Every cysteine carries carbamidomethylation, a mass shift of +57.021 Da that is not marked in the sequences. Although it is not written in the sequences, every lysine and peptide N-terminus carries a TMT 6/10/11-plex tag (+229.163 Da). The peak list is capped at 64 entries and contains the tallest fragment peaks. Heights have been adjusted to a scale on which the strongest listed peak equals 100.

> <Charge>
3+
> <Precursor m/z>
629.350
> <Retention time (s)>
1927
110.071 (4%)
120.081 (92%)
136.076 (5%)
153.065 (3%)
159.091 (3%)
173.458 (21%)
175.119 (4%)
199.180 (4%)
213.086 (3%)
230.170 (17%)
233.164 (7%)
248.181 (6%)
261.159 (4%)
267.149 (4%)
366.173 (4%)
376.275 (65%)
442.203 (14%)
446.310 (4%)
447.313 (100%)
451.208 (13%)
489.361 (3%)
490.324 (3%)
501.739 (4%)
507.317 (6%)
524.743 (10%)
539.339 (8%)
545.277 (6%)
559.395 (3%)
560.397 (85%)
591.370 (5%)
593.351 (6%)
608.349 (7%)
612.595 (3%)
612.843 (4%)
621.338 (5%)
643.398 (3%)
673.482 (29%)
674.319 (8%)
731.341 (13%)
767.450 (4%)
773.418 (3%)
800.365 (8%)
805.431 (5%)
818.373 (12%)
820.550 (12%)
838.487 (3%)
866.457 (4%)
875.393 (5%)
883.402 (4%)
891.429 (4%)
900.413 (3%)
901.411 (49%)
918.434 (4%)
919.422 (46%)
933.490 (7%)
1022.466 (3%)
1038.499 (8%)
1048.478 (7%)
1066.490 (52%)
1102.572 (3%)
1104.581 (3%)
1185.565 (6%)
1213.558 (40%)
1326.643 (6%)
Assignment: EGEEGSTFFILAK
Reliability: 0.99
Modifications: only the fixed ones
Elemental formula: C81[13C]8H138N16[15N]2O26
Calculated monoisotopic mass: 1885.0239 Da
Explained intensity: 76%
Residues the ladder does not order: E1-E3
Peak assignments: 376.275 [y1], 447.313 [y2], 560.397 [y3], 673.482 [y4], 820.550 [y5], 545.277 [b3], 674.319 [b4], 731.341 [b5], 818.373 [b6], 919.422 [b7], 1066.490 [b8], 1213.558 [b9], 1326.643 [b10], 800.365 [b6-H2O], 901.411 [b7-H2O], 1048.478 [b8-H2O], 891.429 [a7], 1038.499 [a8], 1185.565 [a9], 233.164 [int FI-CO], 261.159 [int FI], 120.081 [Imm-F], 230.170 [cleaved tag]

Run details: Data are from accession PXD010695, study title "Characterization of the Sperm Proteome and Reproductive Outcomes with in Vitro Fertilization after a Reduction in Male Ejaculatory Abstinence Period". In terms of species, the sample is from Homo sapiens. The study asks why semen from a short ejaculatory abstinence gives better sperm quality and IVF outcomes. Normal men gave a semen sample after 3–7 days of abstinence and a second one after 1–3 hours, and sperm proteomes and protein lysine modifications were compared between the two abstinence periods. Sperm proteins digested with trypsin; label-free LC-MS/MS proteomics and analysis of lysine modifications (trimethyl, butyryl, propionyl, malonyl). Sample details: material: sperm from semen; clinical group: normal. enzyme=trypsin. Instrument: Orbitrap Fusion (fragmentation by HCD).